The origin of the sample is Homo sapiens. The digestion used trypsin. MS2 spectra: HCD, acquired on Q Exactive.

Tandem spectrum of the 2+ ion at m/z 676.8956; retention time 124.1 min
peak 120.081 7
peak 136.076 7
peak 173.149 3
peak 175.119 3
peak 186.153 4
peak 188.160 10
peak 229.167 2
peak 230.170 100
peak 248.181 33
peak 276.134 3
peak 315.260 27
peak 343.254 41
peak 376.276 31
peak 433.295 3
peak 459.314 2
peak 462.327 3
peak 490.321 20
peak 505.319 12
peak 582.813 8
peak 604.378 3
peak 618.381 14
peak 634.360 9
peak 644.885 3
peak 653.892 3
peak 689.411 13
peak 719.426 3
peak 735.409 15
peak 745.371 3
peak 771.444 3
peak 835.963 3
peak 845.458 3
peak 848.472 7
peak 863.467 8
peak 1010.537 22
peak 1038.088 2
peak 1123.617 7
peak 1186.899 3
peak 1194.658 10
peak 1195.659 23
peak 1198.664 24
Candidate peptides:
1) (+229.16)-LFQTEEK(+229.16): 50%
2) (+229.16)-IFQTEEK(+229.16): 50%
Observed mass: 1351.777 Da
Marked peaks (first sequence):
peak 120.081 7 <imm(F)>
peak 136.076 7 <?>
peak 173.149 3 <?>
peak 175.119 3 <?>
peak 186.153 4 <?>
peak 188.160 10 <?>
peak 229.167 2 <?>
peak 230.170 100 <cleaved tag>
peak 248.181 33 <?>
peak 276.134 3 <FQ internal>
peak 315.260 27 <a1>
peak 343.254 41 <b1>
peak 376.276 31 <y1>
peak 433.295 3 <?>
peak 459.314 2 <?>
peak 462.327 3 <a2>
peak 490.321 20 <b2>
peak 505.319 12 <y2>
peak 582.813 8 <?>
peak 604.378 3 <?>
peak 618.381 14 <b3>
peak 634.360 9 <y3>
peak 644.885 3 <?>
peak 653.892 3 <?>
peak 689.411 13 <?>
peak 719.426 3 <b4>
peak 735.409 15 <y4>
peak 745.371 3 <?>
peak 771.444 3 <?>
peak 835.963 3 <?>
peak 845.458 3 <y5-H2O>
peak 848.472 7 <b5>
peak 863.467 8 <y5>
peak 1010.537 22 <y6>
peak 1038.088 2 <?>
peak 1123.617 7 <?>
peak 1186.899 3 <?>
peak 1194.658 10 <?>
peak 1195.659 23 <?>
peak 1198.664 24 <?>